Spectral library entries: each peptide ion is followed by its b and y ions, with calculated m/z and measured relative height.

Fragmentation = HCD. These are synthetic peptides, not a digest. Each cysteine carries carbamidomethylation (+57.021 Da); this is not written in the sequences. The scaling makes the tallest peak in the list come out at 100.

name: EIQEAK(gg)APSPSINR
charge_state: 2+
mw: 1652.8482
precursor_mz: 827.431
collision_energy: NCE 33
mass: [175.1190,243.1339,289.1619,371.1925,402.2459,489.2780,500.2351,571.2722,586.3307,673.3628,770.4155,813.4101,841.4526,884.4472,1083.5906,1154.6277,1283.6703,1411.7288]
rel_int: [3,2,4,8,1,1,7,5,16,4,100,2,60,2,25,22,15,4]
ann: ["y1","b2","y2","b3","y3","y4","b4","b5","y5","y6","y7","b6","y8","b7","y9","y10","y11","y12"]

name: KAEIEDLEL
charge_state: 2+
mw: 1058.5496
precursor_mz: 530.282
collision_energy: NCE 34
mass: [132.1019,200.1394,261.1445,329.1819,343.6714,442.2660,464.7347,571.3086,686.3356,799.4196,928.4622]
rel_int: [100,9,5,9,2,14,3,15,65,42,24]
ann: ["y1","b2","y2","b3","b6^2+","b4","b8^2+","b5","b6","b7","b8"]

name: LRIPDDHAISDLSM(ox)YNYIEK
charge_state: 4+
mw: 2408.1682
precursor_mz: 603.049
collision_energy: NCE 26
mass: [147.1128,276.1554,389.2395,415.2082,424.2247,459.7432,478.5843,488.7259,516.2853,532.2419,552.3028,559.8013,595.3562,617.3148,666.3457,673.8568,710.3832,717.3728,781.8740,790.8905,829.4091,847.4421,929.4436,976.4445,1063.4764]
rel_int: [13,11,10,5,8,21,5,6,11,8,13,8,15,100,27,37,8,21,13,16,53,6,5,13,5]
ann: ["y1","y2","y3","y6^2+","b7^2+","b8^2+","b13^3+","y7^2+","b9^2+","y8^2+","y4","b10^2+","b5","b11^2+","y5","b12^2+","b6","b13^2+","y13^2+","b14^2+","y6","b7","b16^2+","y7","y8"]

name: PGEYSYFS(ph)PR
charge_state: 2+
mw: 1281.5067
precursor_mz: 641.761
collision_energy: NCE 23
mass: [155.0815,175.1190,272.1717,284.1241,439.1701,447.1874,534.2195,586.2385,697.2828,749.3018,836.3339,844.3512,999.3972,1128.4398,1185.4612]
rel_int: [15,5,100,48,22,34,15,24,11,29,53,13,35,16,28]
ann: ["b2","y1","y2","b3","y3","b4","b5","y4","b6","y5","y6","b7","y7","y8","y9"]

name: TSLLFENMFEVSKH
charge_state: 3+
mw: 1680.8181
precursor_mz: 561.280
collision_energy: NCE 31
mass: [156.0768,189.0870,302.1711,371.2037,373.6952,415.2551,439.2155,470.2722,496.2369,560.7582,599.3148,634.2924,690.8345,746.3832,747.3765,790.8925,805.4091,877.4236,936.4495,991.4666,1120.5092,1267.5776,1380.6616]
rel_int: [95,54,24,29,5,6,3,24,17,22,36,100,68,42,54,14,5,15,2,26,21,15,2]
ann: ["y1","b2","b3","y3","y6^2+","b4","y7^2+","y4","y8^2+","y9^2+","y5","y10^2+","y11^2+","y6","y12^2+","y13^2+","b7","y7","b8","y8","y9","y10","y11"]

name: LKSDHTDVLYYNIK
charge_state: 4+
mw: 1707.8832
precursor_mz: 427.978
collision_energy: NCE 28
mass: [147.1128,242.1863,260.1969,269.1552,329.2183,341.6796,350.6869,374.2398,399.1931,422.5557,448.7273,505.2693,514.2766,537.3031,564.8004,581.3042,586.8010,682.3519,700.3665,725.3541,797.3788,813.4505,896.4472,1009.5313]
rel_int: [20,8,20,7,1,1,10,39,76,3,92,47,1,100,1,2,9,2,64,3,17,2,30,10]
ann: ["y1","b2","y2","y4^2+","b3","b6^2+","y5^2+","y3","b7^2+","y10^3+","b8^2+","b9^2+","y8^2+","y4","y9^2+","b5","b10^2+","b6","y5","b12^2+","b7","y6","b8","b9"]

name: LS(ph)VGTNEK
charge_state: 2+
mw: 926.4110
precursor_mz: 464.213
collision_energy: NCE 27
mass: [147.1128,276.1554,281.0897,324.1716,390.1983,491.2460,548.2675,647.3359,814.3342]
rel_int: [10,6,20,2,12,10,100,49,30]
ann: ["y1","y2","b2","y6^2+","y3","y4","y5","y6","y7"]

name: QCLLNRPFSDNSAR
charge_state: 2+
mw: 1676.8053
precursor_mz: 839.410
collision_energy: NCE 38
mass: [175.1190,246.1561,289.0965,402.1806,447.2310,562.2579,775.3806,785.4087,893.4112,1231.5889]
rel_int: [82,9,41,35,100,8,11,14,72,38]
ann: ["y1","y2","b2","b3","y4","y5","y13^2+","b6","y8","b10"]